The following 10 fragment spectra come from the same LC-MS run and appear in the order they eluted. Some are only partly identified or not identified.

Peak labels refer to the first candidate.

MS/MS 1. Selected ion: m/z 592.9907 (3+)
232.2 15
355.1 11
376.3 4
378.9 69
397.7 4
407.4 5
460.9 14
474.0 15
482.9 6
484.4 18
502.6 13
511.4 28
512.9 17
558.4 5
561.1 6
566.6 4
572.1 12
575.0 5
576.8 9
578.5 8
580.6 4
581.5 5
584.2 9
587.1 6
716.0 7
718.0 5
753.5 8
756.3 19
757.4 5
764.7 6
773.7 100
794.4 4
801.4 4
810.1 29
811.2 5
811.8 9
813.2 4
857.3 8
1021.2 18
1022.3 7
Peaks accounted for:
376.3 → y1
756.3 → y5
378.9 → y5^2
813.2 → y6
484.4 → y8^2
512.9 → y9^2
576.8 → y10^2
810.1 → b7
482.9 → b9^2
1021.2 → b10
511.4 → b10^2
502.6 → b10-H2O^2 or b10-NH3^2
587.1 → p-H2O^3
757.4 → y5 isotope
811.2 → b7 isotope
1022.3 → b10 isotope
Assignment: (tmt)-GPSGPQGPGGP(ox)P(ox)GPK(tmt)
How sure: 20%
Other contenders: (tmt)-GPSGPQGPGGPP(ox)GP(ox)K(tmt) [20%]; anything else [60%]

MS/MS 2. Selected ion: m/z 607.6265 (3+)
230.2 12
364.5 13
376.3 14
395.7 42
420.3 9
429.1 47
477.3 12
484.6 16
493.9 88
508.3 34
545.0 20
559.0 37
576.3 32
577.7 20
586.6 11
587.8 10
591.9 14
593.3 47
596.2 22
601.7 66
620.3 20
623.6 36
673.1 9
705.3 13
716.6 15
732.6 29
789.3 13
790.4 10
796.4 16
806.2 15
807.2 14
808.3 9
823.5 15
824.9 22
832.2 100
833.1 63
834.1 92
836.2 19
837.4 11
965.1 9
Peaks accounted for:
376.3 → y1
477.3 → y2
576.3 → y3
705.3 → y4
716.6 → y10^2
620.3 → b3
836.2 → b5
559.0 → b7^2
623.6 → b8^2
673.1 → b9^2
Assignment: (tmt)-C(cam)TESEEEEVTK(tmt) with a sodium ion in place of a proton (+21.982 Da); the site is not settled
How sure: 90%
Other contenders: none found

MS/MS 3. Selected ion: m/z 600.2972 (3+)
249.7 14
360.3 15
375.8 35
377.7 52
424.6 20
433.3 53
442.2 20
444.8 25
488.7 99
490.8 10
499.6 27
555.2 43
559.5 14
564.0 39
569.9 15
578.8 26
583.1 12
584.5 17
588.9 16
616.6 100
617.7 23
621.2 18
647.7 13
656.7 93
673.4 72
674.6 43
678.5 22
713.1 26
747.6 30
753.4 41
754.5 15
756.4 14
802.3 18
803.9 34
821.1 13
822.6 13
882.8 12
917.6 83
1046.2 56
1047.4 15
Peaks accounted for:
488.7 → y4
616.6 → y5
753.4 → y6
882.8 → y7
499.6 → y8^2
564.0 → y9^2
621.2 → y10^2
678.5 → y11^2
673.4 → b4
917.6 → b6
656.7 → b9^2
713.1 → b10^2
756.4 → b11^2
747.6 → b11-H2O^2
617.7 → y5 isotope
754.5 → y6 isotope
Assignment: (tmt)-VDNDEN(deam)EHQLSLR
How sure: 85%
Other contenders: anything else [15%]

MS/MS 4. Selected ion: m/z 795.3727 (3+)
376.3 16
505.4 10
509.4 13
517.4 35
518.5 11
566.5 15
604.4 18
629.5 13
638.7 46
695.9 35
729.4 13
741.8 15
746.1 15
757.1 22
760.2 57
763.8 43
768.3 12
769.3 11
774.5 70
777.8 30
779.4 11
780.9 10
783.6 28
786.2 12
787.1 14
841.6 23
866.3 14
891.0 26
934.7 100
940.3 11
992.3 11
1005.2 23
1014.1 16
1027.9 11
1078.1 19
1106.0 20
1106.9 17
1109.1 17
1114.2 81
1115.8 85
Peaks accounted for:
376.3 → y1
505.4 → y2
509.4 → y6^2
638.7 → y8^2
695.9 → y9^2
934.7 → y14^2
992.3 → y15^2
1027.9 → y16^2
517.4 → b3
841.6 → b13^2
940.3 → b15^2
1005.2 → b16^2
629.5 → y8-H2O^2
604.4 → b4 or y3
760.2 → b12^2 or y10^2
891.0 → y13^2 or b14^2
518.5 → b3 isotope
Assignment: (tmt)-TADSSSSEDEEEYVVEK(tmt) and a sodium ion in place of a proton (+21.982 Da), position not fixed by the fragments
How sure: 90%
Other contenders: none found

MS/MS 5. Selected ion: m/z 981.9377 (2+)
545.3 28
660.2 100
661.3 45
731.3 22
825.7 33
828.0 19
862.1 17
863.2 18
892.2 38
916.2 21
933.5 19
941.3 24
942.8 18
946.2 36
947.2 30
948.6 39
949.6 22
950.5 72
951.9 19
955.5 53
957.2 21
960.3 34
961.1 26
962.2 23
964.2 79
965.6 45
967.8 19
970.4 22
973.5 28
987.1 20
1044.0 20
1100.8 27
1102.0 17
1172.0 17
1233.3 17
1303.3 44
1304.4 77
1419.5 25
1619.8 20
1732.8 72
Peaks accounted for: -
Assignment: none found

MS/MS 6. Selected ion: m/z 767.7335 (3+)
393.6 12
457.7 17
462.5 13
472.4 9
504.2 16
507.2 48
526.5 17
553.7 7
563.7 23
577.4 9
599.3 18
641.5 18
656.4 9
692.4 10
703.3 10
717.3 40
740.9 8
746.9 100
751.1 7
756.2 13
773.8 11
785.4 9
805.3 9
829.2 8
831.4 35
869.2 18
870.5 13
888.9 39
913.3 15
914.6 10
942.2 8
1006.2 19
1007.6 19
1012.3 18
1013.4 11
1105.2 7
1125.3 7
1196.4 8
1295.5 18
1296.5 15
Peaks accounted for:
756.2 → y6
869.2 → y7
1006.2 → y8
1105.2 → y9
553.7 → y9^2
656.4 → b4
785.4 → b5
913.3 → b6
1012.3 → b7
1125.3 → b8
1196.4 → b9
599.3 → b9^2
1295.5 → b10
717.3 → b11^2
773.8 → b12^2
831.4 → b13^2
888.9 → b14^2
1013.4 → b7 isotope
1296.5 → b10 isotope
Assignment: (tmt)-ALNQEQVIAVHIDN(deam)GFM(ox)R
How sure: 98%
Other contenders: none found

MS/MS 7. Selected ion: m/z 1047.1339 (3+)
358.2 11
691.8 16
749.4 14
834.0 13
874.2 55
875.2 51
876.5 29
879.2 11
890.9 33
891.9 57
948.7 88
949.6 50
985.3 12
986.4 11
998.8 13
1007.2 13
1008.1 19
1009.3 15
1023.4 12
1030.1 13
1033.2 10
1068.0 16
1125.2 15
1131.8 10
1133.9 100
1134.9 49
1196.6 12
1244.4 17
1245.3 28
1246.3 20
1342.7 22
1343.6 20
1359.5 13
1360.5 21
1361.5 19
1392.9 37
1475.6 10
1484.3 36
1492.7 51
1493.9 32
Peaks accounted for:
874.2 → y7
1244.4 → y11
1359.5 → y12
985.3 → y18^2
1131.8 → y20^2
358.2 → b1
749.4 → b4
890.9 → b13^2
948.7 → b14^2
1133.9 → b18^2
Assignment: (tmt)-QVYEEEYGSSLEDDVVGDTSGYYQR with a sodium ion in place of a proton (+21.982 Da) (unlocalised)
How sure: 40%
Other contenders: anything else [60%]

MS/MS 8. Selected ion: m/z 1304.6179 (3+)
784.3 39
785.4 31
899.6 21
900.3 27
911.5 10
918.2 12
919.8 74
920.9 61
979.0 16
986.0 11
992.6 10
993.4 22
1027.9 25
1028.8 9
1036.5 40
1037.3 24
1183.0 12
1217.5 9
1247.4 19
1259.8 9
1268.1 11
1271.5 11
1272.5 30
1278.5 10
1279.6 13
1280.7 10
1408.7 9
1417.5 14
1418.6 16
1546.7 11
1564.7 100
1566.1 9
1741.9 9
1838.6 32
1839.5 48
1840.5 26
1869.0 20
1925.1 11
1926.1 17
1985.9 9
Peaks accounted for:
784.3 → y6
1417.5 → y12
1741.9 → y15
1838.6 → y16
919.8 → y16^2
918.2 → b6
993.4 → b14^2
1036.5 → b15^2
1183.0 → b18^2
1247.4 → b19^2
1278.5 → a9
900.3 → b6-H2O or b13^2
1027.9 → b15-NH3^2 or b15-H2O^2
1418.6 → y12 isotope
Assignment: (tmt)-RPYTGNPQYTYNNWSPPVQSNETSN(deam)GYFLER isolated at M+2
How sure: 70%
Other contenders: anything else [30%]

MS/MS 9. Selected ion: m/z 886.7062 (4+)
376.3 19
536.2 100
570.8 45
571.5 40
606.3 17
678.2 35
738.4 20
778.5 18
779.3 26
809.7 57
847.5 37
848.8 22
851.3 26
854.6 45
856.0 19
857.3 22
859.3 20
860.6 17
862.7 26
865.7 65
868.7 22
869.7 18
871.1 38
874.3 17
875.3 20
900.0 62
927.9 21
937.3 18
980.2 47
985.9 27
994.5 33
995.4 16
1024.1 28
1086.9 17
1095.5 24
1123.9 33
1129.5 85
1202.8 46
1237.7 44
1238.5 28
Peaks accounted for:
376.3 → y1
606.3 → y3
847.5 → y5
1237.7 → y20^2
536.2 → b6^2
937.3 → b13^2
994.5 → b14^2
1095.5 → b16^2
809.7 → b18^3
900.0 → b21^3
980.2 → b23^3
1024.1 → b24^3
Assignment: (tmt)-GTLK(tmt)PDSTHSNEFDSDVDVGDLQMVK(tmt) with a sodium ion in place of a proton (+21.982 Da) (unlocalised)
How sure: 40%
Other contenders: anything else [60%]

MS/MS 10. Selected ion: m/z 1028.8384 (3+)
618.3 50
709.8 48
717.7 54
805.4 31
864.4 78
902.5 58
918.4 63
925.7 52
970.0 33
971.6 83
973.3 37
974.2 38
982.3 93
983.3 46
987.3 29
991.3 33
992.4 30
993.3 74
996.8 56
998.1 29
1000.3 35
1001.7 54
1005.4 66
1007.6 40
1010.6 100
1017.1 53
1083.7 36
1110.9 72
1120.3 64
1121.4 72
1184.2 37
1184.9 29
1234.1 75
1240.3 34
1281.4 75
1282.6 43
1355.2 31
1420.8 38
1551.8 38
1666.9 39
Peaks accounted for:
618.3 → y3
864.4 → y5
993.3 → y6
1121.4 → y7
1281.4 → y8
925.7 → y13^2
1083.7 → y16^2
1240.3 → y19^2
805.4 → b5
918.4 → b6
1005.4 → b7
1551.8 → b12
902.5 → b14^2
982.3 → b15^2
1110.9 → b17^2
1184.2 → b18^2
1234.1 → b19^2
1355.2 → b21^2
987.3 → b7-H2O
709.8 → b11-H2O^2 or y9^2
1282.6 → y8 isotope
Assignment: (tmt)-FVESILSNN(deam)TTDDHC(cam)QEFVNQK(tmt)
How sure: 50%
Other contenders: (tmt)-FVESILSN(deam)NTTDDHC(cam)QEFVNQK(tmt) [45%]

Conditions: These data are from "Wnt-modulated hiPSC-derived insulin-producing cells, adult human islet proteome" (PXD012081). Derived from Homo sapiens. Conditions of this sample: run type: fraction series; material: hiPSC-derived pancreatic endocrine cells and adult pancreatic islets (mixed in TMT pool); extract: basic pH reversed-phase peptide fraction. Enzymatic digestion was performed using trypsin. The instrument was Orbitrap Fusion, and the fragmentation method was CID. Low-resolution MS/MS; allow 0.5 m/z on fragment masses.